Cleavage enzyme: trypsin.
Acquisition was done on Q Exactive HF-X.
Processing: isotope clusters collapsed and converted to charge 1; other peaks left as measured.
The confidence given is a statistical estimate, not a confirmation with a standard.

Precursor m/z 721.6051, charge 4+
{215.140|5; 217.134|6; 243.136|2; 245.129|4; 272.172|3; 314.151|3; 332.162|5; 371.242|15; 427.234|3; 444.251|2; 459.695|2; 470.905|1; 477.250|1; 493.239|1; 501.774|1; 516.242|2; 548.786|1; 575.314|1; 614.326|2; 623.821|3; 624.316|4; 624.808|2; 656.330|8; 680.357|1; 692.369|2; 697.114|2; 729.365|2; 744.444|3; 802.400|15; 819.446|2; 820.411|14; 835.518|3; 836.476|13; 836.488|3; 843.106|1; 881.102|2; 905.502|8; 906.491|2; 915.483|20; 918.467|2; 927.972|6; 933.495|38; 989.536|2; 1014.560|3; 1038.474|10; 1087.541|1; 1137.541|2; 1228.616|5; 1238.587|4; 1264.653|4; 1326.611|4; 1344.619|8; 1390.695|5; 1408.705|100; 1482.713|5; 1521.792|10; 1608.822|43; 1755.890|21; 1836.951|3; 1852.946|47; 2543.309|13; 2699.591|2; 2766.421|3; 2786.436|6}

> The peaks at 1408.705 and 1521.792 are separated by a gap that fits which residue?
The gap equals 113.087 and corresponds to leucine or isoleucine (L/I), which has a residue mass of 113.084.

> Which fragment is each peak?
215.140 → a_2
217.134 → internal PF-CO
243.136 → b_2
245.129 → internal PF
272.172 → y_2
314.151 → internal PFS-H2O
332.162 → internal PFS
371.242 → y_3
459.695 → b_7++
516.242 → b_8++
548.786 → y_9++
614.326 → b_5
656.330 → y_11++
697.114 → parent-H3PO4++++
819.446 → y_7-NH3
820.411 → b_7-H3PO4
836.476 → y_7
881.102 → y_22+++
918.467 → y_16-NH3++
933.495 → b_8-H3PO4
1264.653 → b_11-H3PO4
1344.619 → b_11-H2O
1390.695 → y_12-H2O
1408.705 → y_12
1521.792 → y_13
1608.822 → y_14
1755.890 → y_15
1852.946 → y_16
2543.309 → y_22-H3PO4

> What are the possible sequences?
1. ELTNRHS[+79.9663]LPFSLPSQMEPRPDVPR [0.90]
2. ELT[+79.9663]NRHSLPFSLPSQMEPRPDVPR [0.05]
Too few site-determining ions to place the modification firmly.

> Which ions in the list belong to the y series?
y2, y3, y7, y9, y11, y12, y13, y14, y15, y16 and y22.

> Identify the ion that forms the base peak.
It is y_12 at m/z 1408.705: the last 12 residues (PSQMEPRPDVPR), charge 1+.